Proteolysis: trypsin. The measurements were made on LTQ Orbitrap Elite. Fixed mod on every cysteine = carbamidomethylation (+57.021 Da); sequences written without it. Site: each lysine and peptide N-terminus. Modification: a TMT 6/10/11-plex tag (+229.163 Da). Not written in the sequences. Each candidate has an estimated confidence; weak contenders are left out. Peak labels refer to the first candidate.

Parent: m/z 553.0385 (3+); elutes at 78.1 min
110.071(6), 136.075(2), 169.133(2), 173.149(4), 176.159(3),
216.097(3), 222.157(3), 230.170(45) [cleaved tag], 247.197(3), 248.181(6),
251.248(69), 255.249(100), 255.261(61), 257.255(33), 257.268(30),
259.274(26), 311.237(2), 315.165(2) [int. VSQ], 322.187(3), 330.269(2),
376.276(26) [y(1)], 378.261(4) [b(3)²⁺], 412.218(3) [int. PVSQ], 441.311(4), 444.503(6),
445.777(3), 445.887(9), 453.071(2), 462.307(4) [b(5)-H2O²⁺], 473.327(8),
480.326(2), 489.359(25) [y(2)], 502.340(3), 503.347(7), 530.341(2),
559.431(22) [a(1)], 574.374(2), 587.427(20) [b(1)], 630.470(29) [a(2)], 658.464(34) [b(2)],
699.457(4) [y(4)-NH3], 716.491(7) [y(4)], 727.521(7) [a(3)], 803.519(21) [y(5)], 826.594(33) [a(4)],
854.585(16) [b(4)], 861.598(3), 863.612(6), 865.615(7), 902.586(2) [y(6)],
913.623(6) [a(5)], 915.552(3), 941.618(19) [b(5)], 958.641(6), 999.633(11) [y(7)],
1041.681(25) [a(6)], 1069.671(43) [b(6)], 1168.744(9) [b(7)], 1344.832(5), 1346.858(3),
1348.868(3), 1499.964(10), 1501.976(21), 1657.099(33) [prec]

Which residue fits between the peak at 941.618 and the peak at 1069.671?
Gap of 128.053 observed, consistent with residue mass 128.059 for glutamine (Q).

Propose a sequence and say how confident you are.
KAPVSQVLK - very high

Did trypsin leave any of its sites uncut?
The missed-cleavage count is 1, with no cut after K1.

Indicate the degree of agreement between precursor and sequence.
The theoretical m/z is 553.0375, which gives an error of +1.8 ppm.

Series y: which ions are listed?
y1, y2, y4, y5, y6 and y7.

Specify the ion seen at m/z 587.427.
It is b(1) at m/z 587.427: the first residue (K), charge 1+.